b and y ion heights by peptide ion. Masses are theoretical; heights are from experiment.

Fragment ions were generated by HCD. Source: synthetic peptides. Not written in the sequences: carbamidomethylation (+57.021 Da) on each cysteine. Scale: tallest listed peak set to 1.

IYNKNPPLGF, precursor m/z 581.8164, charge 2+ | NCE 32
BEGIN PEAKS
530.297 1.00 y5
166.086 0.21 y1
886.478 0.21 y8
633.336 0.18 b5
223.108 0.18 y2
433.245 0.11 y4
277.155 0.10 b2
644.340 0.09 y6
772.435 0.08 y7
1049.542 0.07 y9
730.388 0.07 b6
940.525 0.04 b8
827.441 0.04 b7
519.293 0.03 b4
391.198 0.03 b3
365.698 0.03 b6^2
997.547 0.02 b9
336.192 0.02 y3
414.224 0.01 b7^2
499.277 0.01 b9^2
END PEAKS

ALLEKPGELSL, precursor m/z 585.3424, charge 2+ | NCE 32
BEGIN PEAKS
185.128 1.00 b2
219.134 0.91 y2
615.335 0.83 y6
985.556 0.72 y9
872.472 0.45 y8
743.430 0.40 y7
132.102 0.36 y1
298.213 0.23 b3
838.467 0.20 b8
951.551 0.19 b9
427.255 0.13 b4
493.282 0.07 y9^2
1038.583 0.06 b10
332.218 0.05 y3
555.350 0.03 b5
419.737 0.02 b8^2
1098.641 0.01 y10
709.424 0.01 b7
461.261 0.01 y4
476.279 0.01 b9^2
652.403 0.01 b6
518.282 0.01 y5
549.824 0.01 y10^2
519.795 0.01 b10^2
END PEAKS

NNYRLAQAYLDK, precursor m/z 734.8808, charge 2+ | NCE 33
BEGIN PEAKS
1094.538 1.00 b9
931.474 0.89 b8
262.140 0.87 y2
147.113 0.68 y1
1322.649 0.47 b11
1207.622 0.38 b10
860.437 0.37 b7
375.224 0.35 y3
609.324 0.25 y5
466.241 0.25 b8^2
430.722 0.19 b7^2
538.287 0.17 y4
732.379 0.15 b6
END PEAKS

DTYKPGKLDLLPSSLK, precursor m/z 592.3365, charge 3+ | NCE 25
BEGIN PEAKS
531.314 1.00 y5
634.385 0.81 y12^2
509.764 0.35 b9^2
872.509 0.34 y8
147.113 0.33 y1
644.398 0.31 y6
779.964 0.30 y14^2
757.482 0.29 y7
790.409 0.27 b7
217.082 0.26 b2
566.306 0.21 b10^2
622.848 0.20 b11^2
452.250 0.18 b8^2
698.432 0.18 y13^2
758.406 0.10 b14^2
266.160 0.08 y5^2
493.300 0.08 y9^2
260.197 0.08 y2
508.240 0.08 b4
380.145 0.06 b3
END PEAKS

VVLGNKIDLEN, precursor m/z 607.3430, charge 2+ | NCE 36
BEGIN PEAKS
199.144 1.00 b2
133.061 0.32 y1
1015.542 0.22 y9
839.499 0.21 b8
902.458 0.15 y8
731.393 0.07 y6
724.472 0.06 b7
952.583 0.04 b9
845.436 0.04 y7
312.228 0.03 b3
611.388 0.03 b6
483.293 0.03 b5
262.103 0.02 y2
369.250 0.02 b4
1114.610 0.02 y10
END PEAKS

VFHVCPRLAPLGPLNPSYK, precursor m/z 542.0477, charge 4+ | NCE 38
BEGIN PEAKS
540.792 1.00 b9^2
494.261 0.70 y4
384.203 0.53 b3
608.304 0.32 y5
147.113 0.32 y1
674.371 0.32 b12^2
310.176 0.28 y2
397.208 0.20 y3
721.388 0.20 y6
505.274 0.17 b8^2
409.724 0.13 y7^2
589.319 0.13 b10^2
448.732 0.11 b7^2
483.271 0.10 b4
1080.577 0.09 b9
875.462 0.08 y8
247.634 0.08 y4^2
818.441 0.08 y7
645.861 0.08 b11^2
643.302 0.06 b5
247.144 0.03 b2
337.185 0.03 b8^3
360.864 0.02 b9^3
END PEAKS

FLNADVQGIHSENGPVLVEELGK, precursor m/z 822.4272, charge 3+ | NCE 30
BEGIN PEAKS
261.160 1.00 b2
1103.061 0.85 y21^2
375.203 0.54 b3
1010.510 0.45 b19^2
1010.521 0.45 y19^2
575.304 0.40 y5
1046.039 0.36 y20^2
204.134 0.36 y2
317.218 0.35 y3
674.372 0.31 y6
446.261 0.30 y4
754.391 0.28 y14^2
953.007 0.28 y18^2
839.444 0.27 y16^2
787.456 0.25 y7
1370.716 0.19 y13
1507.775 0.19 y14
903.473 0.15 y17^2
1095.558 0.14 b10
1040.599 0.12 y10
983.577 0.11 y9
147.113 0.11 y1
1154.642 0.10 y11
561.267 0.09 b5
1159.603 0.08 y22^2
1160.084 0.08 b22^2
492.292 0.08 y9^2
1283.684 0.07 y12
660.335 0.05 b6
1677.881 0.04 y16
958.499 0.02 b9
810.933 0.02 y15^2
790.379 0.02 b15^2
945.989 0.02 b18^2
845.415 0.01 b8
520.803 0.01 y10^2
END PEAKS

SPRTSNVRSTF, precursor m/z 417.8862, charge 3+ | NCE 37
BEGIN PEAKS
166.086 1.00 y1
510.267 0.49 y4
643.316 0.41 b6
582.810 0.36 y10^2
449.746 0.33 b8^2
609.336 0.29 y5
493.262 0.17 b9^2
529.273 0.16 b5
341.193 0.13 b3
442.241 0.12 b4
723.378 0.10 y6
534.283 0.10 y9^2
543.786 0.08 b10^2
742.384 0.08 b7
267.134 0.06 y2
810.410 0.06 y7
911.458 0.05 y8
185.092 0.04 b2
405.709 0.03 y7^2
END PEAKS

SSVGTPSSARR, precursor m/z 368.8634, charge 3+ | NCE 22
BEGIN PEAKS
416.225 1.00 y8^2
465.759 0.83 y9^2
337.191 0.15 y6^2
509.275 0.15 y10^2
175.071 0.13 b2
175.119 0.10 y1
387.714 0.07 y7^2
274.140 0.01 b3
END PEAKS

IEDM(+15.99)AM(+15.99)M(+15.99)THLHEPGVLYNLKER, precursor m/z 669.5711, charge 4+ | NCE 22
BEGIN PEAKS
811.717 1.00 y20^3
243.134 0.52 b2
724.363 0.25 y18^3
854.731 0.24 y21^3
594.840 0.15 y10^2
773.375 0.13 y19^3
700.684 0.10 y17^3
358.161 0.08 b3
927.415 0.07 b16^2
870.873 0.06 b15^2
744.302 0.05 b12^2
791.374 0.05 b20^3
175.119 0.05 y1
505.196 0.04 b4
468.269 0.04 y7^2
432.257 0.03 y3
END PEAKS